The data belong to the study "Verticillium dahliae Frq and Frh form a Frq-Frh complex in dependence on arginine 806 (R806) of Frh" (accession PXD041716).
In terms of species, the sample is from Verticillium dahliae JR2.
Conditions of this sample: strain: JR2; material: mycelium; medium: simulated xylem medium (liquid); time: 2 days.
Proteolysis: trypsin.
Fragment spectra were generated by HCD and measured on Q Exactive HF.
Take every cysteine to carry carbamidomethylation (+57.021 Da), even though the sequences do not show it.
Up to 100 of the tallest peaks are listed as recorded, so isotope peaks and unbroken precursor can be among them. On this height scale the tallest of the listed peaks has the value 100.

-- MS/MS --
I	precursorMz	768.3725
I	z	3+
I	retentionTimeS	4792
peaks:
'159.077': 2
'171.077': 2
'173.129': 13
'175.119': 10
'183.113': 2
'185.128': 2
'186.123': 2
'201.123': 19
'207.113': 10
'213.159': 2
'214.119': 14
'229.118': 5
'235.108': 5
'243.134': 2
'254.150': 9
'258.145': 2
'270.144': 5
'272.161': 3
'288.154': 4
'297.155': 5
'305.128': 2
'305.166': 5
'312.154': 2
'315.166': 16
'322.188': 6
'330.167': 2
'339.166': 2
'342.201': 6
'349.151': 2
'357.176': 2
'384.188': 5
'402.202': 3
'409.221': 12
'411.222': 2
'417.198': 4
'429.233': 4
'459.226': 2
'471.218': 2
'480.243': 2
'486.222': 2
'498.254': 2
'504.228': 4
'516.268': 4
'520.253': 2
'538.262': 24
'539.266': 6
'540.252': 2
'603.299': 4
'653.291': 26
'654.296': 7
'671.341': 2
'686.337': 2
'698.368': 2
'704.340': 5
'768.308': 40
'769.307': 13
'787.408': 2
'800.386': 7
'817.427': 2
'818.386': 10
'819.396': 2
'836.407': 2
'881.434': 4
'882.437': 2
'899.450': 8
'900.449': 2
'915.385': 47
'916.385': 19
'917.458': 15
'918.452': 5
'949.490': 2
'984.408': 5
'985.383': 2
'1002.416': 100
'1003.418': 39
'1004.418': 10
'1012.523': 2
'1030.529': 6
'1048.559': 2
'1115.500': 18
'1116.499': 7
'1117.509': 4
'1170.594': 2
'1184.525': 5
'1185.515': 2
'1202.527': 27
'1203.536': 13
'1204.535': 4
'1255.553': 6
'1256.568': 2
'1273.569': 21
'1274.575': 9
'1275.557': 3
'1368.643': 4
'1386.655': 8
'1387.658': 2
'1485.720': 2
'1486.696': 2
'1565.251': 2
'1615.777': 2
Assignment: GGVTSSSLEVLASLSFDDESFR
Reliability: confident
Also possible: none close
Mods: none | Explained intensity: 82% | Bonds covered: 15 of 21 | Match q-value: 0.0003 | Measured neutral mass: 2302.096 Da
Assignments: 159.077 -> int(AS), 173.129 -> int(VT-CO), 175.119 -> y1, 183.113 -> int(VT-H2O), 185.128 -> int(LA), 186.123 -> a3, 201.123 -> int(VT), 207.113 -> int(SF-CO), 213.159 -> int(VL), 214.119 -> b3, 229.118 -> int(EV), 235.108 -> int(SF), 243.134 -> int(LE), 254.150 -> int(LAS-H2O), 258.145 -> int(GVT), 270.144 -> int(VTS-H2O), 272.161 -> int(LAS), 288.154 -> int(VTS), 297.155 -> b4-H2O, 312.154 -> int(SLE-H2O), 315.166 -> b4, 322.188 -> y2, 330.167 -> int(SLE), 342.201 -> int(LEV), 384.188 -> b5-H2O, 402.202 -> b5, 409.221 -> y3, 417.198 -> int(SSLE), 429.233 -> int(SLEV), 471.218 -> b6-H2O, 520.253 -> y4-H2O, 538.262 -> y4, 539.266 -> y4 13C, 653.291 -> y5, 654.296 -> y5 13C, 671.341 -> b8-H2O, 800.386 -> b9-H2O, 818.386 -> b9, 819.396 -> b9 13C, 899.450 -> b10-H2O, 900.449 -> b10-H2O 13C, 915.385 -> y7, 916.385 -> y7 13C, 917.458 -> b10, 984.408 -> y8-H2O, 985.383 -> y8-NH3, 1002.416 -> y8, 1003.418 -> y8 13C, 1004.418 -> y8 13C2, 1012.523 -> b11-H2O, 1115.500 -> y9, 1116.499 -> y9 13C, 1117.509 -> y9 13C2, 1170.594 -> b13-H2O, 1184.525 -> y10-H2O, 1202.527 -> y10, 1203.536 -> y10 13C, 1204.535 -> y10 13C2, 1255.553 -> y11-H2O, 1273.569 -> y11, 1274.575 -> y11 13C, 1368.643 -> y12-H2O, 1386.655 -> y12, 1387.658 -> y12 13C, 1485.720 -> y13